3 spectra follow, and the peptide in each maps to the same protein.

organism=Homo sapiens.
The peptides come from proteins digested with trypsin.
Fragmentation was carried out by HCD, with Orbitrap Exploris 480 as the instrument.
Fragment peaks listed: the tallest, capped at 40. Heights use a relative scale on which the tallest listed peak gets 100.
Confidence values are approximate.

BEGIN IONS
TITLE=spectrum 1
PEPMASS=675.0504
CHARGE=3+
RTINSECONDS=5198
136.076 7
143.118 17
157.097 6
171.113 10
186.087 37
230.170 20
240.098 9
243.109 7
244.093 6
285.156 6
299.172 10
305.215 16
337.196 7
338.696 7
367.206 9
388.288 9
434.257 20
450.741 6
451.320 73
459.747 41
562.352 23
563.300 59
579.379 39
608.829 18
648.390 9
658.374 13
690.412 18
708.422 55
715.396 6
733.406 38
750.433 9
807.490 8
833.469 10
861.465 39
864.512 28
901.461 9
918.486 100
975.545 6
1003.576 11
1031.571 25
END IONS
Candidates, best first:
- (+304.21)-EELGQGLQGVEQK(+304.21), 99%
Peak assignments: int. LG-CO = 143.118; int. GV = 157.097; int. LG = 171.113; int. GQ = 186.087; int. GQG = 243.109; int. QGV = 285.156; int. LGQ = 299.172; cleaved tag = 305.215; b1 = 434.257; y1 = 451.320; y2-NH3 = 562.352; b2 = 563.300; y2 = 579.379; a3 = 648.390; b3-H2O = 658.374; y3-H2O = 690.412; y3 = 708.422; b4-H2O = 715.396; b4 = 733.406; y4 = 807.490; a5 = 833.469; b5 = 861.465; y5 = 864.512; b6-NH3 = 901.461; b6 = 918.486; y6-NH3 = 975.545; a7 = 1003.576; b7 = 1031.571

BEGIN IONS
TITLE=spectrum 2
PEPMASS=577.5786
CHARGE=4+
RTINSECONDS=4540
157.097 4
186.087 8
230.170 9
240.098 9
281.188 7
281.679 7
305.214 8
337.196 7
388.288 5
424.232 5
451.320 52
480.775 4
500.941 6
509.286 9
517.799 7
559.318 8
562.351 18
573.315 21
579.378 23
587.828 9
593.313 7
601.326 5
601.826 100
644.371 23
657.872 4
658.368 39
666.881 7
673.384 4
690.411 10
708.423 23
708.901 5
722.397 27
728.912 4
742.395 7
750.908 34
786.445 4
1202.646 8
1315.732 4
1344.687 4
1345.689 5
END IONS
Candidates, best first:
- (+304.21)-QREELGQGLQGVEQK(+304.21), 99%
Peak assignments: int. GV = 157.097; int. GQ = 186.087; y2-NH3++ = 281.679; cleaved tag = 305.214; b4++ = 424.232; y1 = 451.320; b5++ = 480.775; b6++ = 509.286; y2-NH3 = 562.351; b7++ = 573.315; y2 = 579.378; b8-NH3++ = 593.313; b8++ = 601.826; b9++ = 658.368; y3-H2O = 690.411; y3 = 708.423; b10++ = 722.397; b11-NH3++ = 742.395; b11++ = 750.908; y12-H2O++ = 786.445; b8 = 1202.646; b9 = 1315.732

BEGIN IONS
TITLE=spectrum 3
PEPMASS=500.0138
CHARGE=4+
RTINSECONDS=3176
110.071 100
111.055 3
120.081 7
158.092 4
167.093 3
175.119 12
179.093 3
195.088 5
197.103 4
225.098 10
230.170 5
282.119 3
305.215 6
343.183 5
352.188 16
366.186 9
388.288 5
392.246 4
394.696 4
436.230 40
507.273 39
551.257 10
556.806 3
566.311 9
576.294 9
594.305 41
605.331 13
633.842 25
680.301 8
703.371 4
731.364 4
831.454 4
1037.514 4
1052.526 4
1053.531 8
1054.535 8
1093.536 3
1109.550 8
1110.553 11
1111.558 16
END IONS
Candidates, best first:
- (+304.21)-SDSHGPK(+304.21)EDGGFR, 99%
Peak assignments: imm H = 110.071; imm F = 120.081; y1-NH3 = 158.092; int. HG-CO = 167.093; y1 = 175.119; int. HG = 195.088; int. SH-CO = 197.103; int. SH = 225.098; int. SHG = 282.119; cleaved tag = 305.215; b4++ = 366.186; b1 = 392.246; b5++ = 394.696; y4 = 436.230; b2 = 507.273; y5 = 551.257; y7++ = 556.806; a3 = 566.311; b3-H2O = 576.294; b3 = 594.305; y8++ = 605.331; y9++ = 633.842; y6 = 680.301; a4 = 703.371; b4 = 731.364; int. PK(+304.21)EDG = 831.454

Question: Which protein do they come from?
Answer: Cytoskeleton-associated protein 4 (CKAP4, Q07065).

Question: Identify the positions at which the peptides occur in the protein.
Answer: QREELGQGLQGVEQK (147-161), EELGQGLQGVEQK (149-161), SDSHGPKEDGGFR (382-394).

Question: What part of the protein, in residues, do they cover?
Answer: 28/602 residues (5%).